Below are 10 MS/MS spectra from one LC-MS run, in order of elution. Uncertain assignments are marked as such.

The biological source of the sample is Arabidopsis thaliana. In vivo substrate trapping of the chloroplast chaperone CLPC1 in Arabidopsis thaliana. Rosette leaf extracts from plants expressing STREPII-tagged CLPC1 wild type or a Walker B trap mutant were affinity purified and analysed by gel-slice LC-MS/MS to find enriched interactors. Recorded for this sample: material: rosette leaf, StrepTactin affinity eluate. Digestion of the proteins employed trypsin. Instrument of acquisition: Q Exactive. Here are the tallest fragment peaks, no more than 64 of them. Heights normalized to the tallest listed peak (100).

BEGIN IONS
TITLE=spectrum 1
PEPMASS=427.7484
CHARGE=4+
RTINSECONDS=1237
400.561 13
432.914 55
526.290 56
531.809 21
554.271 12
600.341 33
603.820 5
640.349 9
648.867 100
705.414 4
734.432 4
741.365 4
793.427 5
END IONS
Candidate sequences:
1) IQGIPHLRPTEYKR - good, 90%
Modifications: none
Chemical formula: C77H126N24O20
Protein's organism: Arabidopsis thaliana
Precursor neutral mass: 1706.964 Da
Labelled peaks: 400.561 = y9^3, 432.914 = y10^3, 531.809 = y8^2, 600.341 = y9^2, 640.349 = y10-NH3^2, 648.867 = y10^2, 705.414 = y11^2, 793.427 = y6

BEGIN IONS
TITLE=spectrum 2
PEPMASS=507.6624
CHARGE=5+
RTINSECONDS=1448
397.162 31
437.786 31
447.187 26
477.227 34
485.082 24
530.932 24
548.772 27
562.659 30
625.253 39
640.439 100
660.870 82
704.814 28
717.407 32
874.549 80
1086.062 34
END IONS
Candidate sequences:
1) C(+57.02)VHNNPQGGHLPDYAPHPAIVLK - good, 90%
Modifications: carbamidomethylation on C1
Chemical formula: C113H172N34O31S
Protein's organism: Arabidopsis thaliana
Precursor neutral mass: 2533.276 Da
Labelled peaks: 397.162 = b3, 437.786 = y8^2, 447.187 = int. PDYA, 625.253 = b5, 640.439 = y6, 660.870 = y12^2, 704.814 = b13-H2O^2, 717.407 = y13^2, 874.549 = y8

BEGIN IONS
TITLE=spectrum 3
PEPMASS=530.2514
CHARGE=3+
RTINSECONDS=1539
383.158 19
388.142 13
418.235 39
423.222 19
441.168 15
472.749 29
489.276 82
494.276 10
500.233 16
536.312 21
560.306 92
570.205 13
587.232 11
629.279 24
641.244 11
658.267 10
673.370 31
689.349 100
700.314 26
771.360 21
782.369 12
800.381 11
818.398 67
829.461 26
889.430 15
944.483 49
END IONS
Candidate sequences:
1) LQEEEAAEEAAEAAK - firm, 99%
Modifications: none
Chemical formula: C65H105N17O29
Precursor neutral mass: 1587.732 Da
Labelled peaks: 418.235 = y4, 489.276 = y5, 500.233 = b4, 560.306 = y6, 629.279 = b5, 689.349 = y7, 700.314 = b6, 771.360 = b7, 800.381 = y8-H2O, 818.398 = y8, 889.430 = y9

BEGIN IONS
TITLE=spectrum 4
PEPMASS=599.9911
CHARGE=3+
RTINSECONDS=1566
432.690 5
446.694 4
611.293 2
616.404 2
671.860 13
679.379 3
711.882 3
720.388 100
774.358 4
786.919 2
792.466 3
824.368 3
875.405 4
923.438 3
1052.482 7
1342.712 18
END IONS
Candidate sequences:
1) TTRPESIDSRHGKSVK - tentative, 60%
Precursor neutral mass: 1796.951 Da
Labelled peaks: 671.860 = y12^2, 711.882 = y13-NH3^2, 720.388 = y13^2, 1342.712 = y12

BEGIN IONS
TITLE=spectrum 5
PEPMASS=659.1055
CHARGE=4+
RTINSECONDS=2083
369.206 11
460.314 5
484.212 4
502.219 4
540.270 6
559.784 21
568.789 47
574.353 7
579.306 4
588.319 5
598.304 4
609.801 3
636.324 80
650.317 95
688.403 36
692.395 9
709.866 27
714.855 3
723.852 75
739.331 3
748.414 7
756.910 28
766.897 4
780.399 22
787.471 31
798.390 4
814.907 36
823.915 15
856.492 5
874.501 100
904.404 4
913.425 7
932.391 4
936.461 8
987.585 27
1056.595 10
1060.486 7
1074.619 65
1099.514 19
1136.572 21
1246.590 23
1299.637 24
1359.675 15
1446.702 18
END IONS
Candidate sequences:
1) SLSVKPHADGSGYFISLSVNNSILK - good, 90%
Modifications: none
Chemical formula: C118H189N31O37
Precursor neutral mass: 2632.393 Da
Labelled peaks: 460.314 = y4, 559.784 = b12-H2O^2, 568.789 = b12^2, 574.353 = y5, 650.317 = b13^2, 688.403 = y6, 714.855 = b14-H2O^2, 723.852 = b14^2, 780.399 = b15^2, 787.471 = y7, 814.907 = b16-H2O^2, 823.915 = b16^2, 856.492 = y8-H2O, 874.501 = y8, 987.585 = y9, 1074.619 = y10, 1136.572 = b12, 1299.637 = b13, 1446.702 = b14

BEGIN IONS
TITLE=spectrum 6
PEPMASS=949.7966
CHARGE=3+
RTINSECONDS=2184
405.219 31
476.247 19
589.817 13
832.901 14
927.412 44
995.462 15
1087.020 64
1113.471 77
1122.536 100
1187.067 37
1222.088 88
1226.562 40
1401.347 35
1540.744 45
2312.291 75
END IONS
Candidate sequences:
1) YLQAQAAIDYGIADKIADSQDSSFEK - good, 90%
Modifications: none
Chemical formula: C125H191N31O45
Precursor neutral mass: 2846.368 Da
Labelled peaks: 405.219 = b3, 476.247 = b4, 927.412 = y8, 1087.020 = y20^2, 1113.471 = y10, 1122.536 = y21^2, 1222.088 = y23^2, 1226.562 = y11

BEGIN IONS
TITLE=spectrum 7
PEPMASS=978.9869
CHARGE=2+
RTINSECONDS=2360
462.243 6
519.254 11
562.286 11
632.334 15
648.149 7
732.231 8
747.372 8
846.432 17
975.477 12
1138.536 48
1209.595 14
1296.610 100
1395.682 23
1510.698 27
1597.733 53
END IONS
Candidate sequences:
1) VLFSDVSAYEVDLGTDAR - firm, 99%
Modifications: none
Chemical formula: C86H133N21O31
Precursor neutral mass: 1955.959 Da
Labelled peaks: 519.254 = y5, 562.286 = b5, 632.334 = y6, 747.372 = y7, 846.432 = y8, 975.477 = y9, 1138.536 = y10, 1209.595 = y11, 1296.610 = y12, 1395.682 = y13, 1510.698 = y14, 1597.733 = y15

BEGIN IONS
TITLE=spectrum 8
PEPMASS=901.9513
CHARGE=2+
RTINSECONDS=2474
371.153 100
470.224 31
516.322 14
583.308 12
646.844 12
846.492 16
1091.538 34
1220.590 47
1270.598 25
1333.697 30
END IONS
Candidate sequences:
1) DPKEISWC(+57.02)HVKEFK - tentative, 60%
Precursor neutral mass: 1801.888 Da
Labelled peaks: 470.224 = b4, 583.308 = b5, 1220.590 = y9, 1333.697 = y10

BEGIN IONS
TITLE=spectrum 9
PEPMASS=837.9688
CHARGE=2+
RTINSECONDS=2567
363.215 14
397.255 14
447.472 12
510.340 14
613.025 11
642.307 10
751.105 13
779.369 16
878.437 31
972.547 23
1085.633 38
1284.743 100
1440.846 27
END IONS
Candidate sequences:
1) YAGVGAAIEYAVLHLK - good, 90%
Modifications: none
Chemical formula: C79H123N19O21
Precursor neutral mass: 1673.923 Da
Labelled peaks: 397.255 = y3, 510.340 = y4, 972.547 = y8, 1085.633 = y9, 1284.743 = y12

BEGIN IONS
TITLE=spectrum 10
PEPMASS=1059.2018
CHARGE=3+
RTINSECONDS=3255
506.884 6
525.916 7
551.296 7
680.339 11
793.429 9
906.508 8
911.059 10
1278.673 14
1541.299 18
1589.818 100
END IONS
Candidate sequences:
1) ASENGPDLSIFVGDLAPDVSDAVLLETFAGR - tentative, 60%
Precursor neutral mass: 3174.584 Da
Labelled peaks: 551.296 = y5, 680.339 = y6, 793.429 = y7, 906.508 = y8, 1278.673 = y12, 1589.818 = y15